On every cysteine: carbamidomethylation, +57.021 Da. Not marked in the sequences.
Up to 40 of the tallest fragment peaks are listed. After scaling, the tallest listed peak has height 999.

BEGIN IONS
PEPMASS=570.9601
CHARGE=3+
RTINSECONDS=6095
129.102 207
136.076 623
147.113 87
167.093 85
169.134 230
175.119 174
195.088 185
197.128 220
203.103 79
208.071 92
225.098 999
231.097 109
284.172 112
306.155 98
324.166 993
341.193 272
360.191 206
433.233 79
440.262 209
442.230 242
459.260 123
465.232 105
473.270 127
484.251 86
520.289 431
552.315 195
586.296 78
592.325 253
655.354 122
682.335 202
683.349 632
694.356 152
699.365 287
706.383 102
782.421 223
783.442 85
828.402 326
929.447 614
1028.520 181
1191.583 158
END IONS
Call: AH[+15.9949]VPVYVTEQMVGHK
Confidence: moderate, 75%
Competing matches: another sequence or form - very weak, 25%
Assignments: 147.113 = y1, 284.172 = y2, 341.193 = y3, 440.262 = y4, 699.365 = y6, 828.402 = y7, 929.447 = y8, 465.232 = y8 2+, 1028.520 = y9, 1191.583 = y10, 694.356 = y12 2+, 225.098 = b2, 324.166 = b3, 520.289 = b5, 683.349 = b6, 782.421 = b7, 129.102 = y1-H2O, 682.335 = y6-NH3, 306.155 = b3-H2O, 433.233 = b8-H2O 2+, 655.354 = a6, 167.093 = internal GH-CO, 169.134 = internal VP-CO, 195.088 = internal GH, 197.128 = internal VP, 203.103 = internal TE-CO, 231.097 = internal TE, 360.191 = internal PVY, 459.260 = internal VPVY, 136.076 = imm(Y)

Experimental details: Sample conditions: organism: Synechococcus; treatment: cyanophage infection. The peptides result from digestion with trypsin. Run on Q Exactive, fragmented with HCD.